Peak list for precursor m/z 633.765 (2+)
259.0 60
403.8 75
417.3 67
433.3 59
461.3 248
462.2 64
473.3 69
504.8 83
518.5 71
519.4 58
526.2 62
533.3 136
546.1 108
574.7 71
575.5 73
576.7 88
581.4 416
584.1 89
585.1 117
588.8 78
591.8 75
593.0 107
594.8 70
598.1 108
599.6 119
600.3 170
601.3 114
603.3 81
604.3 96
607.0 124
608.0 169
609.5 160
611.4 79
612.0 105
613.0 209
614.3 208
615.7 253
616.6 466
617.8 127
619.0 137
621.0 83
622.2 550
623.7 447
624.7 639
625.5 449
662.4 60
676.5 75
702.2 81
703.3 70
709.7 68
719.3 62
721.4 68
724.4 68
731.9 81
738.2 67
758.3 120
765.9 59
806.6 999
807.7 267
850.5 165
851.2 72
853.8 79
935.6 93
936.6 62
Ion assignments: y4+ = 417.3 | y7+ = 806.6 | y7++ = 403.8 | y8+ = 935.6 | b4+ = 461.3 | b6+ = 721.4 | b7+ = 850.5 | a4+ = 433.3 | parent-H2O++ = 624.7 | b4+ M+1 = 462.2 | y7+ M+1 = 807.7 | y8+ M+1 = 936.6
Best match: SDEEPYEQGGR [near certain, 99%]
Molecular formula: C51H75N15O23
Theoretical neutral mass: 1265.5160 Da
Bonds covered: 4 of 10
Measured neutral mass: 1265.515 Da
Residues the ladder does not order: S1-E3, P5-Y6, Q8-R11

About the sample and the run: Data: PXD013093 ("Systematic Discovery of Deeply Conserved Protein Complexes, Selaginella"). In terms of species, the sample is from Selaginella moellendorffii. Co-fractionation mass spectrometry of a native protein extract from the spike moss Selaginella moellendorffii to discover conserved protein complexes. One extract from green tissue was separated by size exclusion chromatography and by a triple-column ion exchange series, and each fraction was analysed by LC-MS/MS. Protease for the digest: trypsin. Instrument: Orbitrap Fusion Lumos. Fragments were measured at unit resolution, so match them within 0.5 m/z.